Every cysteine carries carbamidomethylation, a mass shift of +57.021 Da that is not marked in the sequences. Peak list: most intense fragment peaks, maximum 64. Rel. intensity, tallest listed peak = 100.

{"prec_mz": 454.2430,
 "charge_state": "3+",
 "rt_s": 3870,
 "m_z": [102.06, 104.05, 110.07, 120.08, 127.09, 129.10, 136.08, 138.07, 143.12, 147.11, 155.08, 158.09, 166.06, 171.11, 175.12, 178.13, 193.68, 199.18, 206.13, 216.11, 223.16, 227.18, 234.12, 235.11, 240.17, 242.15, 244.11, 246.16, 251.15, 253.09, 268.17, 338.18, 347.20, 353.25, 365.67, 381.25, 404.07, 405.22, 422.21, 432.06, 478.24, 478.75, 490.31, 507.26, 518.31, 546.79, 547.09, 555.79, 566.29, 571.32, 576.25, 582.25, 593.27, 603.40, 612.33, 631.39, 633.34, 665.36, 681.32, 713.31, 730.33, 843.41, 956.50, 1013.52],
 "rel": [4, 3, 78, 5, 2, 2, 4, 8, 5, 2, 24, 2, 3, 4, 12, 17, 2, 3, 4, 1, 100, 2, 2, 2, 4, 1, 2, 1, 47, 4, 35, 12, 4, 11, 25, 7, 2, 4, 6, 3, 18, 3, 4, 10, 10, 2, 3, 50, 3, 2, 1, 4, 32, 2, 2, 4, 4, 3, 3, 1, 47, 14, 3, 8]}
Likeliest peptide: HIPGLIHN[Deamidated]MTAR
Conf.: 99%
Other contenders: none in contention
Modifications: deamidation on N8; Explained intensity: 84%; Bonds covered: 11 of 11; Residues whose order the peaks leave open: none
Peak annotations: y1 175.12; y2 246.16; y3 347.20; y4 478.24; y5 593.27; y6 730.33; y6^2+ 365.67; y7 843.41; y7^2+ 422.21; y8 956.50; y8^2+ 478.75; y9 1013.52; y9^2+ 507.26; y10^2+ 555.79; y11^2+ 612.33; b2 251.15; b4 405.22; b5 518.31; b6 631.39; y1-17 158.09; y5-17 576.25; y6-17 713.31; y10-18^2+ 546.79; a2 223.16; a5 490.31; a6 603.40; internal PG-28 127.09; internal GL-28 143.12; internal PG 155.08; internal GL 171.11; internal LI-28 199.18; internal LI 227.18; internal HN[Deamidated] 253.09; internal IPG 268.17; internal IPGL 381.25; internal PGLIHN[Deamidated] 633.34; immonium M 104.05; immonium H 110.07

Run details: The sample derives from Homo sapiens. Sample conditions: material: saliva; clinical group: healthy; fraction: 8. Digested with trypsin. Ion dissociation was performed by HCD.